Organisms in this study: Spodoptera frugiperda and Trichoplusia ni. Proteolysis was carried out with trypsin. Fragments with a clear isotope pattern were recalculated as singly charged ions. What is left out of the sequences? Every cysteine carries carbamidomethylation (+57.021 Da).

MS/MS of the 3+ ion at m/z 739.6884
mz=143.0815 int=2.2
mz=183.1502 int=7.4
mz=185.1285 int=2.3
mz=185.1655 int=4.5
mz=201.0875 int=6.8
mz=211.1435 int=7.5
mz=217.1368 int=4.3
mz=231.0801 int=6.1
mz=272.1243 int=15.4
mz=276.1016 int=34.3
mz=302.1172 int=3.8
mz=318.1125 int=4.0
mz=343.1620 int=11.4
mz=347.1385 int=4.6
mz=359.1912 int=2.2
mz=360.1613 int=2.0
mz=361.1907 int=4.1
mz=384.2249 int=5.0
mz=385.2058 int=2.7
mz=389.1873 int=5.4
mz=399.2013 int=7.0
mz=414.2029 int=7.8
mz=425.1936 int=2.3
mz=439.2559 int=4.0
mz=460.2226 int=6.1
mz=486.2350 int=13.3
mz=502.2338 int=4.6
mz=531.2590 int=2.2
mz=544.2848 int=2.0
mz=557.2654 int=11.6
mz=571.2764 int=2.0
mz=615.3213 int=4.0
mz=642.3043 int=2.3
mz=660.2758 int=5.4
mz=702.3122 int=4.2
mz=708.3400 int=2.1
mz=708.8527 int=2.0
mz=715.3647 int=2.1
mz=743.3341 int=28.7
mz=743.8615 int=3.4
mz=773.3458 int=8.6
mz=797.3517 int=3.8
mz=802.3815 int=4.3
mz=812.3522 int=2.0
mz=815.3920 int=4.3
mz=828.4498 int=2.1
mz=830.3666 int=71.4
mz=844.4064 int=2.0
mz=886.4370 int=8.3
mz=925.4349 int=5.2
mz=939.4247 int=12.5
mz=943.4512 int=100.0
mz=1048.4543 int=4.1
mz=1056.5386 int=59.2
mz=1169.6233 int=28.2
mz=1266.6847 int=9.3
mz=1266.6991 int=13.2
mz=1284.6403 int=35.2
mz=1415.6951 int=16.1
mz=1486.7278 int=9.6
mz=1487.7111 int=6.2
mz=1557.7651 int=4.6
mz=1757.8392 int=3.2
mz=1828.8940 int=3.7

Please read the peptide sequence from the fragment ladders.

Precursor at m/z 739.6884 and 3+, hence neutral mass 2216.043 Da.

y ions in order from the C-terminus, measured from water plus a proton (19.018):
y ion 399.2013: +380.1835 = a gap of unknown composition
y ion 486.2350: +87.0337 = S
y ion 557.2654: +71.0304 = A
y ion 743.3341: +186.0687 = perhaps W, or A + D, or E + G (order unknown)
y ion 830.3666: +87.0325 = S
y ion 943.4512: +113.0846 = L/I
y ion 1056.5386: +113.0874 = L/I
y ion 1169.6233: +113.0847 = L/I
y ion 1284.6403: +115.0170 = D
y ion 1415.6951: +131.0548 = M
y ion 1486.7278: +71.0327 = A
y ion 1557.7651: +71.0373 = A
y ion 1757.8392: +200.0741 = perhaps A + E (order unknown)
y ion 1828.8940: +71.0548 = A
The whole peptide (MH+) lies 388.16 above the last y ion, matching a gap of unknown composition

b fragments, read from the N-terminus, starting with one proton (1.007):
b ion 276.1016: +275.0943 = perhaps M(+15.99) + Q (order unknown)
b ion 389.1873: +113.0857 = L/I
b ion 460.2226: +71.0353 = A
b ion 531.2590: +71.0364 = A
b ion 802.3815: +271.1225 = perhaps D + R (order unknown)
b ion 1048.4543: +246.0728 = perhaps D + M (order unknown)

Between the cleavages of b 531.2590 and y 1557.7651, by the precursor mass: 129.03 = E

Together the steps give [275.0943]LAAEAAMDLLLS[186.0687]AS[380.1835], with each open stretch written as its mass. Read L as L or I.

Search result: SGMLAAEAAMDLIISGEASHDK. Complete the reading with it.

SGM accounts for the 275.0943 gap (calc. 275.094).
GE accounts for the 186.0687 gap (calc. 186.064).
HDK accounts for the 380.1835 gap (calc. 380.181).
Its calculated mass is 2216.045 Da, and the precursor gives 2216.043.

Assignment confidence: 0.99
Ions assigned: [(399.20, "y3"), (486.24, "y4"), (557.27, "y5"), (743.33, "y7"), (830.37, "y8"), (943.45, "y9"), (1056.54, "y10"), (1169.62, "y11"), (1284.64, "y12"), (1415.70, "y13"), (708.34, "y13^2"), (1486.73, "y14"), (743.86, "y14^2"), (1557.77, "y15"), (1757.84, "y17"), (1828.89, "y18"), (276.10, "b3"), (389.19, "b4"), (460.22, "b5"), (531.26, "b6"), (802.38, "b9"), (1048.45, "b11"), (812.35, "y8-H2O"), (925.43, "y9-H2O"), (642.30, "b7-H2O"), (361.19, "a4"), (143.08, "internal-AA"), (185.13, "internal-LA"), (201.09, "internal-AE"), (272.12, "internal-AAE"), (318.11, "internal-AMD"), (343.16, "internal-AAEA"), (360.16, "internal-MDL")]